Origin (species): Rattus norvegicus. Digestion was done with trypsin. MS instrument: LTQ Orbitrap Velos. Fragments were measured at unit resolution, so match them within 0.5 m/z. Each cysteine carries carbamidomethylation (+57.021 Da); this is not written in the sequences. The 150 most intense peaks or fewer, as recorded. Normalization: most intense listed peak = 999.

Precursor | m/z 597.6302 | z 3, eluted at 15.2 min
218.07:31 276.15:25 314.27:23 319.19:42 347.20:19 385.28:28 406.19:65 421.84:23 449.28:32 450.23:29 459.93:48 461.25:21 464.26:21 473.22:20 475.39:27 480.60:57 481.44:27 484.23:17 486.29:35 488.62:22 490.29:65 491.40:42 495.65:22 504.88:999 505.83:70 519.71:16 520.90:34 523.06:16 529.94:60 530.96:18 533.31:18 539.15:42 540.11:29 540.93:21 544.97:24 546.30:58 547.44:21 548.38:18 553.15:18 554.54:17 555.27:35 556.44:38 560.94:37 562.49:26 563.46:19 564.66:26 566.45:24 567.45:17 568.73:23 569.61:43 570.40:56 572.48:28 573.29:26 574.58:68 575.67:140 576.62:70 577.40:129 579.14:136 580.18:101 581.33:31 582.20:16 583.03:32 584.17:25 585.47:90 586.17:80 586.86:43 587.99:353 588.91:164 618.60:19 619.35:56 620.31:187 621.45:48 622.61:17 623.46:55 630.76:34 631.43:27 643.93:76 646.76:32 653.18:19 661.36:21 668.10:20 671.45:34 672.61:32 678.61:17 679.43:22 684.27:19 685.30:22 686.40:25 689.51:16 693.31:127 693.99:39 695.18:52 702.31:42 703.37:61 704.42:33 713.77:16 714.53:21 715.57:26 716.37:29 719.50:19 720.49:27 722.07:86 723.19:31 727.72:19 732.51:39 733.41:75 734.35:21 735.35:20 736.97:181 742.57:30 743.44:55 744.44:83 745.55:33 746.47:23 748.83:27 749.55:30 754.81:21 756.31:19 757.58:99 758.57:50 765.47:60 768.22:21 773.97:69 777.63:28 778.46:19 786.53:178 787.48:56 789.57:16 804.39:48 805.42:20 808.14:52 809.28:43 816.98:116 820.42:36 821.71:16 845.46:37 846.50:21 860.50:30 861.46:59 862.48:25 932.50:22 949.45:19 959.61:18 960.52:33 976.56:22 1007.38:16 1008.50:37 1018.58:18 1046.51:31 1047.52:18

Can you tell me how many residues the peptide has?
17 residues long.

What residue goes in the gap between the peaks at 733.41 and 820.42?
The gap comes to 87.01. The residue that fits is serine (S), residue mass 87.03.

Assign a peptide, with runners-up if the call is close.
SACKVPAQESLDVSGSR
ID confidence: 99%

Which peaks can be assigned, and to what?
- y4, 406.19
- y5, 504.88
- y5 M+1, 505.83
- b5, 546.30
- b5 M+1, 547.44
- b11-H2O 2+, 577.40
- b11 2+, 586.17
- y6, 620.31
- y6 M+1, 621.45
- b13 2+, 693.31
- y7, 733.41
- y7 M+1, 734.35
- b14 2+ or y14 2+, 736.97
- y15 2+, 816.98
- y8, 820.42

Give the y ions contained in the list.
y4, y5, y6, y7, y8 and y15.

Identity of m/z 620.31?
m/z 620.31 corresponds to y6, i.e. the last 6 residues (DVSGSR), charge 1+.